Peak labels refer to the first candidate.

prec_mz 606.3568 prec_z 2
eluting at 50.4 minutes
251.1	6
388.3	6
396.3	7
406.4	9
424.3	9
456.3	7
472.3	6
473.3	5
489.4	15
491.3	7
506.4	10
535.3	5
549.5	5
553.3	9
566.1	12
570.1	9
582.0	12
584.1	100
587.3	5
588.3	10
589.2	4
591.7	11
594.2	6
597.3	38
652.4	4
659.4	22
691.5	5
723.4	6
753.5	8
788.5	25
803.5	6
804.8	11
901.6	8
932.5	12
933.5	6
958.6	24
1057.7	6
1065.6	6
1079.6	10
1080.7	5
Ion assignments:
mz,ion
388.3,y3
489.4,y4
659.4,y6
788.5,y7
901.6,y8
958.6,y9
1057.7,y10
424.3,b5
553.3,b6
723.4,b8
1065.6,b11
472.3,y4-NH3
406.4,b5-H2O
535.3,b6-H2O
396.3,a5
597.3,parent-H2O 2+
Best candidate: GPVGLEGLTLQK [confident]
Molecular formula: C54H94N14O17; Calculated monoisotopic mass: 1210.6921 Da; Intensity explained: 42%; Bonds covered: 8 of 11; Neutral mass: 1210.699 Da

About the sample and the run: The sample was sourced from Acidithiobacillus caldus. Sample details: strain: DSM 8584; genome: GCF_000175575.2; setting: axenic continuous culture, 38 °C; medium: Mackintosh basal salt medium with 5 mM potassium tetrathionate, pH 2.0. Proteolysis was carried out with trypsin. Spectra were recorded on LTQ Orbitrap Elite using CID fragmentation. Expect fragment mass errors of up to 0.5 m/z.